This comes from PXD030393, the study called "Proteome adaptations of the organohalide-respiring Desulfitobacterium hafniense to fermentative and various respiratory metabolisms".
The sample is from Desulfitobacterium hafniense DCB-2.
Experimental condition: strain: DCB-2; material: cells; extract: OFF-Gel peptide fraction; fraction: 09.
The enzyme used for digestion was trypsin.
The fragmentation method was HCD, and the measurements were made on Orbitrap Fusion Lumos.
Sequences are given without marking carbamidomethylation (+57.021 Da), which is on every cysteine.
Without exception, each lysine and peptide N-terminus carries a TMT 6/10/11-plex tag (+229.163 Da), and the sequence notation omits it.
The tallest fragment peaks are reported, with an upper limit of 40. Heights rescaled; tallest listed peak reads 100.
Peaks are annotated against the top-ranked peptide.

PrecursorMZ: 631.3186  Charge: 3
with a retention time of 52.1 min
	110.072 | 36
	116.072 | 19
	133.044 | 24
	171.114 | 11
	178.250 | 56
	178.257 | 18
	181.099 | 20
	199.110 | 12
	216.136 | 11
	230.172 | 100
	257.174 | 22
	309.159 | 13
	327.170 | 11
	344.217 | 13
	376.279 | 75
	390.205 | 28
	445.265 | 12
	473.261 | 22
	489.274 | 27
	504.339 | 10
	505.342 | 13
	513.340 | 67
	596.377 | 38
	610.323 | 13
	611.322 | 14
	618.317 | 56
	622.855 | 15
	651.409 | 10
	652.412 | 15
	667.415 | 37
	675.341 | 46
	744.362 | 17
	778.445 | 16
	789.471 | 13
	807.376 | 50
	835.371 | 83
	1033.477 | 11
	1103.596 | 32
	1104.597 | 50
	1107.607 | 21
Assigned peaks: 376.279 [y1 +K], 513.340 [y2 +H], 257.174 [y2++], 390.205 [b1 +C], 489.274 [b2 +V], 618.317 [b3 +E], 675.341 [b4 +G], 835.371 [b5 +C], 1033.477 [b7 +PT], 596.377 [y3-CH4SO], 667.415 [y4-CH4SO], 807.376 [a5], 309.159 [int(PTQ-H2O)], 327.170 [int(PTQ)], 110.072 [imm H], 133.044 [imm C(cam)], 230.172 [intact tag]
Assignment: CVEGCPTQAM(+15.99)HK
Estimated probability: 99%
Theoretical neutral mass: 1890.9156 Da | Precursor error: +9.7 ppm | Share of listed intensity explained: 62% | Cleavages seen: 8 of 11 | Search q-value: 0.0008 | From protein: Dimethylsulfoxide reductase, chain B (Dhaf_1280, B8G218) | Residues: 66-77 | Protein's organism: Desulfitobacterium hafniense | Order not shown by the fragments: P6-T7, Q8-M10